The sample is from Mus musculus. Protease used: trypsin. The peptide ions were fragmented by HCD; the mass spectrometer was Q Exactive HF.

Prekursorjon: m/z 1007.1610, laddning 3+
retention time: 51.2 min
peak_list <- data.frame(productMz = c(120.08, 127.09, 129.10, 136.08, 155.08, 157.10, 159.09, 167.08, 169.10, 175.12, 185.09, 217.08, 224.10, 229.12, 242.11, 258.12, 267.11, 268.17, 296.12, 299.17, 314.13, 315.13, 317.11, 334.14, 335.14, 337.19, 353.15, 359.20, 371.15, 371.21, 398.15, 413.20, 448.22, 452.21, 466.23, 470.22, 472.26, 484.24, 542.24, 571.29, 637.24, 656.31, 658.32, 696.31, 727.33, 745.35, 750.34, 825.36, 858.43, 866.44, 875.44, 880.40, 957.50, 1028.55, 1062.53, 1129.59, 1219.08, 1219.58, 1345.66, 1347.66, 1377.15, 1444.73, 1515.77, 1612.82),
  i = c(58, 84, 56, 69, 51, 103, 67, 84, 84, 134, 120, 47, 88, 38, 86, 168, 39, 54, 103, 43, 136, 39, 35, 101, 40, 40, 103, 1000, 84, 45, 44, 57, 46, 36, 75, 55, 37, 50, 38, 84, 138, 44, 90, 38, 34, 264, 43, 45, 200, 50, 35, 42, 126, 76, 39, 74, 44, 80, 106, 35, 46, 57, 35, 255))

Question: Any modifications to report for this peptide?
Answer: No modifications to list.

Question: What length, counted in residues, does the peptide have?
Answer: It has 29 residues.

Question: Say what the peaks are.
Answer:
y1: 175.12
y3: 359.20
y5: 571.29
y6: 658.32
y7: 745.35
y8: 858.43
y9: 957.50
y10: 1028.55
y11: 1129.59
y13: 1345.66
y14: 1444.73
y15: 1515.77
y16: 1612.82
y17++: 875.44
y23++: 1219.08
b3: 268.17
b5: 484.24
y7-H2O: 727.33
y17-H2O++: 866.44
b4-H2O: 337.19
b5-H2O: 466.23
b9-NH3: 880.40
internal GP-CO: 127.09
internal GP: 155.08
internal PS-CO: 157.10
internal PS-H2O: 167.08
internal PA: 169.10
internal PS: 185.09
internal SE: 217.08
internal GPS-H2O: 224.10
internal EV: 229.12
internal GPS: 242.11
internal EH: 267.11
internal PSE-H2O: 296.12
internal NAL: 299.17
internal PSE: 314.13
internal GPSE: 371.15
internal MEH: 398.15
internal PSEV: 413.20
internal PSEVE: 542.24
y23++ isotope: 1219.58

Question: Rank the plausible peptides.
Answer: IGPSEVENALMEHPAVSETAVISSPDPSR
ID confidence: 99%

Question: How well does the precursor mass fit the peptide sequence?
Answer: Theoretical m/z 1007.1608; mass error +0.2 ppm.

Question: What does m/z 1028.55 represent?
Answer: The annotation at m/z 1028.55 is y10, which stands for the last 10 residues (AVISSPDPSR), charge 1+.

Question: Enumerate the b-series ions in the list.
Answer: b3 and b5.